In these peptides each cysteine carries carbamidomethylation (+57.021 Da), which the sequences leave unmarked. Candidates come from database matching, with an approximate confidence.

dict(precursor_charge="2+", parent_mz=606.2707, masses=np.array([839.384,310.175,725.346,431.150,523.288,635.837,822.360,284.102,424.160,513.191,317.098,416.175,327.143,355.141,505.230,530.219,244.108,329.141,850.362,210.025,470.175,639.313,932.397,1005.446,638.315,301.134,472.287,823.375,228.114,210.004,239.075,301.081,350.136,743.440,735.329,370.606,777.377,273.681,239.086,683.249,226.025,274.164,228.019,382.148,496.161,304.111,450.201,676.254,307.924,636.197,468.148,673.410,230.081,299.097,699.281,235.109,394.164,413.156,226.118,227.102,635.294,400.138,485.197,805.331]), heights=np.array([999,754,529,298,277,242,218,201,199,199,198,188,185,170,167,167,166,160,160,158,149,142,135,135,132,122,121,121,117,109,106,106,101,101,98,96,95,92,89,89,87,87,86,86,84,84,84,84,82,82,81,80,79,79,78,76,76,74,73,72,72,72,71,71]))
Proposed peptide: EGWNSDNVYK
Estimated probability: 99%
Mods: none
Theoretical neutral mass: 1210.5255 Da
Precursor error: +1.1 ppm
Source protein: Cytochrome c mitochondrial import factor CYC2 (CYC2, P38909)
Organism: Saccharomyces cerevisiae
Measured neutral mass: 1210.527 Da
Order taken from the database: E1-W3, N7-V8, Y9-K10
Peak annotations:
y2: 310.175
y4: 523.288
y5: 638.315
y6: 725.346
y7: 839.384
y7-NH3: 822.360
b3-H2O: 355.141
b4-NH3: 470.175
internal SDNV: 416.175
internal NSDN: 431.150

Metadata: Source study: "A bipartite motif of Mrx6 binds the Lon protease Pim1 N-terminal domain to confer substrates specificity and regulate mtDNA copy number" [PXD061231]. organism=Saccharomyces cerevisiae. Experimental condition: material: mitochondria. Peptides were generated by digestion with trypsin. The measurements were made on impact II. Fragment m/z values are singly charged equivalents where a charge could be assigned, and as recorded otherwise.